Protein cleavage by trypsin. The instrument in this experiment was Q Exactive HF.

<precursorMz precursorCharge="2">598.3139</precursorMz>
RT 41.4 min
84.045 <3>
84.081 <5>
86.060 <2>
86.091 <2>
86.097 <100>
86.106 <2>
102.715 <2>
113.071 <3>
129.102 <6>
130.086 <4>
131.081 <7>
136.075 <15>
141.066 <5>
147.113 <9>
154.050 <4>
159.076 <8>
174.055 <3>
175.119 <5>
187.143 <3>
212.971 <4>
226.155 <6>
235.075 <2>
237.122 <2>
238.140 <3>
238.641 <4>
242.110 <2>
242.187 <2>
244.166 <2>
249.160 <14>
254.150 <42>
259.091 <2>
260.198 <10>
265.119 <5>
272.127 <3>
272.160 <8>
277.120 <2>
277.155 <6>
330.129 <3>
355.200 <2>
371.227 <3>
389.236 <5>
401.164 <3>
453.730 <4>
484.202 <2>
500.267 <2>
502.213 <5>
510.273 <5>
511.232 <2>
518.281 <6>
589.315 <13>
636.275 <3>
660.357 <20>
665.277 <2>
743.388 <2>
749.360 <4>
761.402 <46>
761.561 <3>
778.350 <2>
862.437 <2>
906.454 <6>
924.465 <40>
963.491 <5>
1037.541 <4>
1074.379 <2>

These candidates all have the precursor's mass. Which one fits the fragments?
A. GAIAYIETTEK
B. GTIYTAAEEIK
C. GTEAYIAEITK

Which one? B, GTIYTAAEEIK. b and y ions matched: 1 for A, 11 for B and 3 for C.

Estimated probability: 99%
Assignments:
84.045 → Imm-E-H2O
84.081 → Imm-K-NH3
86.097 → Imm-L/I
129.102 → y(1)-H2O+
130.086 → y(1)-NH3+
131.081 → a(2)+
136.075 → Imm-Y
141.066 → b(2)-H2O+
147.113 → y(1)+
159.076 → b(2)+
237.122 → YT-CO internal
242.187 → y(2)-H2O+
244.166 → a(3)+
249.160 → IY-CO internal
254.150 → b(3)-H2O+
259.091 → EE internal
260.198 → y(2)+
265.119 → YT internal
272.160 → b(3)+
277.155 → IY internal
330.129 → AEE internal
371.227 → y(3)-H2O+
389.236 → y(3)+
401.164 → AAEE internal
453.730 → y(8)-H2O++
500.267 → y(4)-H2O+
510.273 → y(9)-H2O++
518.281 → y(4)+
589.315 → y(5)+
660.357 → y(6)+
743.388 → y(7)-H2O+
761.402 → y(7)+
906.454 → y(8)-H2O+
924.465 → y(8)+
1037.541 → y(9)+